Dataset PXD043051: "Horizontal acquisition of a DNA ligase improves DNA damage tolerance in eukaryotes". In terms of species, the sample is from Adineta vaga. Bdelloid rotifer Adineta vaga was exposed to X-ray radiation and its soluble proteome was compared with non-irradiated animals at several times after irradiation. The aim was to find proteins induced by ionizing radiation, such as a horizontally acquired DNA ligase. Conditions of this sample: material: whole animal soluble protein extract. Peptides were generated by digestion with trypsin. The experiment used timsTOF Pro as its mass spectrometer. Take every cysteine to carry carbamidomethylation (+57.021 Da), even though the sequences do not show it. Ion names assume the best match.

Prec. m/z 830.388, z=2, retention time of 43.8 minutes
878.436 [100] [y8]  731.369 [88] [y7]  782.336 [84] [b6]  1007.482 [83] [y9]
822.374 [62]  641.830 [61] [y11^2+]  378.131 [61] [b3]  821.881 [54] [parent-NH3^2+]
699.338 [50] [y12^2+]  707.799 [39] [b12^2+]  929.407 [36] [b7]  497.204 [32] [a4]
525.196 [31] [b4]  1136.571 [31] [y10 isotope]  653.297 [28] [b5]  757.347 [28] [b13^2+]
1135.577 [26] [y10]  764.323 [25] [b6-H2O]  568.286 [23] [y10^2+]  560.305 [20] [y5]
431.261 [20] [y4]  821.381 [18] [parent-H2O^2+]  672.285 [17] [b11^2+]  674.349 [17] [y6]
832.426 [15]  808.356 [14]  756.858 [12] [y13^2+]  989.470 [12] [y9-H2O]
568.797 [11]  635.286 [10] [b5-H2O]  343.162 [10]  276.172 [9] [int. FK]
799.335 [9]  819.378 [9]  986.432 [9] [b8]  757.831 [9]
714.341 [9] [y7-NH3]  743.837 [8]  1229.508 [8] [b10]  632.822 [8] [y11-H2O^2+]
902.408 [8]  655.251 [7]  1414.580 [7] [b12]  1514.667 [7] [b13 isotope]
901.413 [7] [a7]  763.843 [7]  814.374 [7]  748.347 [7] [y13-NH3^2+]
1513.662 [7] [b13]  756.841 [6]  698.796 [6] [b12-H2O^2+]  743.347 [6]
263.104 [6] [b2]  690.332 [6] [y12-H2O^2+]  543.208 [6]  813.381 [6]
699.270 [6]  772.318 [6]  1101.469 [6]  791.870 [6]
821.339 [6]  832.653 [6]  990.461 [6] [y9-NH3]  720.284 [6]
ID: FDDFKQ[Deamidated]FGNENAVK
Estimated confidence: 99%
PTMs: deamidation on Q6 | Formula: C75H106N18O25 | Monoisotopic mass: 1658.7577 Da | Share of listed intensity explained: 82% | Source protein: Obg-like ATPase 1 (EDS130_LOCUS6627, A0A813VEW3) | Residues the ladder does not order: none